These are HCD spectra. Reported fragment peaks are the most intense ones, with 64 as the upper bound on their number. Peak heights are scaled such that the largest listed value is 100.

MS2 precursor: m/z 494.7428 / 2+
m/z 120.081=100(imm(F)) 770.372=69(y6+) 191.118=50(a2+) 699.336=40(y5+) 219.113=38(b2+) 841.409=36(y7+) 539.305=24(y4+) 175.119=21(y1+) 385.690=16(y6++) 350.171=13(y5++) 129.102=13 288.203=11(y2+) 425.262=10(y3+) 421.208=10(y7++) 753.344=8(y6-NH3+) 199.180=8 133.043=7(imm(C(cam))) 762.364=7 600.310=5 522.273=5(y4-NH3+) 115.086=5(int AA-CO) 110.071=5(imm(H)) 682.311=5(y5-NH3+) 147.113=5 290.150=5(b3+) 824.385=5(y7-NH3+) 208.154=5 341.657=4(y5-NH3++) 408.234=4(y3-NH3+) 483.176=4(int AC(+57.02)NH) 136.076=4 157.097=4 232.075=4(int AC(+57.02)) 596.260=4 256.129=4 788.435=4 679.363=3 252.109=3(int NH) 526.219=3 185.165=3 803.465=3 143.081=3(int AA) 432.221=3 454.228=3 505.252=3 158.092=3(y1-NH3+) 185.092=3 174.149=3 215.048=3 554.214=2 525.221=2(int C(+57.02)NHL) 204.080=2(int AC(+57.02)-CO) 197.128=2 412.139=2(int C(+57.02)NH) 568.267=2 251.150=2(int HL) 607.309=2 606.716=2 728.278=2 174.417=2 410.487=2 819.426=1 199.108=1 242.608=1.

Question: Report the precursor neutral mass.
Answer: From (m/z − 1.00728) × 2 we get 987.471 Da.

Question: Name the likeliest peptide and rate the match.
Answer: FAAC(+57.02)NHLR
ID confidence: almost certain, 99%
Runners-up: none

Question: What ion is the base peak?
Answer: The ion at m/z 120.081 is imm(F), corresponding to the immonium ion of phenylalanine.